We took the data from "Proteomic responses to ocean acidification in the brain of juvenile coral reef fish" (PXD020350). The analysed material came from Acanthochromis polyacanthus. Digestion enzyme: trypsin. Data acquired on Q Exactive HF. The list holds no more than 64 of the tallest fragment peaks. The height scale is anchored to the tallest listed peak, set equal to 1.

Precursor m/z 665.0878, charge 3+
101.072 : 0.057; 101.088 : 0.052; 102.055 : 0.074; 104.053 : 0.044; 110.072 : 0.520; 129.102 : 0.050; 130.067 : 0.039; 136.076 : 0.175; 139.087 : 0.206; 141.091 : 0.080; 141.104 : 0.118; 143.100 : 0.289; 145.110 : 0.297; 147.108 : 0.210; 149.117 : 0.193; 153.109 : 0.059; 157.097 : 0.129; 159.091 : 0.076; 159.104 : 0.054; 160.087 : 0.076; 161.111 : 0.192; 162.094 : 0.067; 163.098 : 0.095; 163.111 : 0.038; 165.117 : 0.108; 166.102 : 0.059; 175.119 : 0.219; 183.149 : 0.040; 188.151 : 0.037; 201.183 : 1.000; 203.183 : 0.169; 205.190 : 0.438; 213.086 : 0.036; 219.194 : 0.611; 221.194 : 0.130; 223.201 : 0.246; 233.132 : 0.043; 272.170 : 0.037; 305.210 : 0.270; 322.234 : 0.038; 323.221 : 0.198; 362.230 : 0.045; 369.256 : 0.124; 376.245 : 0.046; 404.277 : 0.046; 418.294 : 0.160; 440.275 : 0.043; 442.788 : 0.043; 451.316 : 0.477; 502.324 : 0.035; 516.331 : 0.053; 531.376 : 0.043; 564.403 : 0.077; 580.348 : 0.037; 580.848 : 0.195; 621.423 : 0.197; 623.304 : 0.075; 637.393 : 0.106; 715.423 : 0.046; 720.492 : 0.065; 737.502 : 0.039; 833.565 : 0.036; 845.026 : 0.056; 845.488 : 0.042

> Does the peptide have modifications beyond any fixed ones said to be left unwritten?
Yes, report an iTRAQ 8-plex tag on the N-terminus, an iTRAQ 8-plex tag on K1 and an iTRAQ 8-plex tag on K9.

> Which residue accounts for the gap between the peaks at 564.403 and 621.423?
Observed 57.020, residue mass 57.021, matched to glycine (G).

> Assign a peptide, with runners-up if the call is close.
[iTRAQ8plex]-K[iTRAQ8plex]FFELVGLK[iTRAQ8plex] [99%]

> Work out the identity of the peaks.
102.055 immonium E | 305.210 whole tag | 369.256 b1^2 | 442.788 b2^2 | 451.316 y1 | 516.331 b3^2 | 564.403 y2 | 580.848 b4^2 | 621.423 y3 | 637.393 b5^2 | 715.423 b7^2 | 720.492 y4 | 737.502 b1 | 833.565 y5

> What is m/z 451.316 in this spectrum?
m/z 451.316 is identified as y1, representing the last residue (K), charge 1+.

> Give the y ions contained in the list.
y1, y2, y3, y4 and y5.

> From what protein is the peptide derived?
Parvalbumin (A0A3Q1EBK5), residues 29 to 37.

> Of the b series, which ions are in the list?
b1, b2, b3, b4, b5 and b7.